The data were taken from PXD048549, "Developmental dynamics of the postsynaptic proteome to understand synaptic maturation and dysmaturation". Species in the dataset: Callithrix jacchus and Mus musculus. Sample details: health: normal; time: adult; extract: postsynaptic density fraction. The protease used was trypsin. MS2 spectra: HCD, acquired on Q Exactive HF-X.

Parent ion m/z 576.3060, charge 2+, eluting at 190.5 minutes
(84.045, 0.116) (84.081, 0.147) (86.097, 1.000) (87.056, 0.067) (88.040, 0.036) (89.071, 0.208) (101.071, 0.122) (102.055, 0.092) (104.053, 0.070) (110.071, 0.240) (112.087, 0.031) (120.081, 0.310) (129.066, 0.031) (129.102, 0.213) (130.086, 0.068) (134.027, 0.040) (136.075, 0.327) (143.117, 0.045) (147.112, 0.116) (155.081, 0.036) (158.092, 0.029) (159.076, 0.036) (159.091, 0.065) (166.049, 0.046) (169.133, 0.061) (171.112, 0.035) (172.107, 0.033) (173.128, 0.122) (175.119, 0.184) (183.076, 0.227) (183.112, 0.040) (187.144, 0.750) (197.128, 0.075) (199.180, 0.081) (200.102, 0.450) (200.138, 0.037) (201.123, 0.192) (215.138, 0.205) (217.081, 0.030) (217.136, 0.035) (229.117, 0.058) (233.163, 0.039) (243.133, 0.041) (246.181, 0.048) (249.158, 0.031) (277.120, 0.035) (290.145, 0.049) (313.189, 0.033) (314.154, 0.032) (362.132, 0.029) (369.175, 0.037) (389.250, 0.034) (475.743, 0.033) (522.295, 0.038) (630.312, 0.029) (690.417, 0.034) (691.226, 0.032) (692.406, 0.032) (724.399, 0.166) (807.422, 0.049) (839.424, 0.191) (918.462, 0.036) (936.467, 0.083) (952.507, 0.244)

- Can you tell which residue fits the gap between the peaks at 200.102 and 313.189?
  The interval measures 113.087 and matches leucine or isoleucine (L/I), residue mass 113.084.

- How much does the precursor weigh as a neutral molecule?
  It is 1150.597 Da, since (m/z − 1.00728) × 2 gives that value.

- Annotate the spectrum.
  [(175.119, "y1 +R"), (389.250, "y3 +IT"), (724.399, "y6 +FST"), (839.424, "y7 +D"), (952.507, "y8 +L"), (200.102, "b2 +AQ"), (313.189, "b3 +L"), (158.092, "y1-NH3"), (183.076, "b2-NH3"), (172.107, "a2"), (84.045, "imm. Q-NH3"), (86.097, "imm. L/I"), (88.040, "imm. D"), (101.071, "imm. Q"), (112.087, "imm. R-NH3"), (120.081, "imm. F")]

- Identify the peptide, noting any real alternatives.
  AQLDFSTITR [0.99]

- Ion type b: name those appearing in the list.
  b2 and b3.

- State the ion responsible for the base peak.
  The peak at m/z 86.097 is the ion imm. L/I, which here means the immonium ion of leucine or isoleucine.